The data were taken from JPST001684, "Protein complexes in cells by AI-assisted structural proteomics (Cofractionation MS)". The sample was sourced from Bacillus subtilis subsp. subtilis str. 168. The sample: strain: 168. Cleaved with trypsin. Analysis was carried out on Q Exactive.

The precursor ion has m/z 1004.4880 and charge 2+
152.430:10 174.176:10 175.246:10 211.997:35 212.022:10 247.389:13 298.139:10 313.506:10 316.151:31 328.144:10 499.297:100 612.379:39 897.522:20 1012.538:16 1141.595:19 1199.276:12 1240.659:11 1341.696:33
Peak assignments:
| m/z | ion |
|---|---|
| 298.139 | b3-H2O |
| 316.151 | b3 |
| 499.297 | y4 |
| 612.379 | y5 |
| 897.522 | y8 |
| 1012.538 | y9 |
| 1141.595 | y10 |
| 1240.659 | y11 |
| 1341.696 | y12 |
Shortlist:
  LSDMGYTVEDLGDIPINR	good
Formula: C86H138N22O31S
Precursor error: -0.2 ppm
Share of listed intensity explained: 70%
Cleavages seen: 8 of 17
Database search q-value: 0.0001
From protein: Arginase (rocF, P39138)
Location: 37-54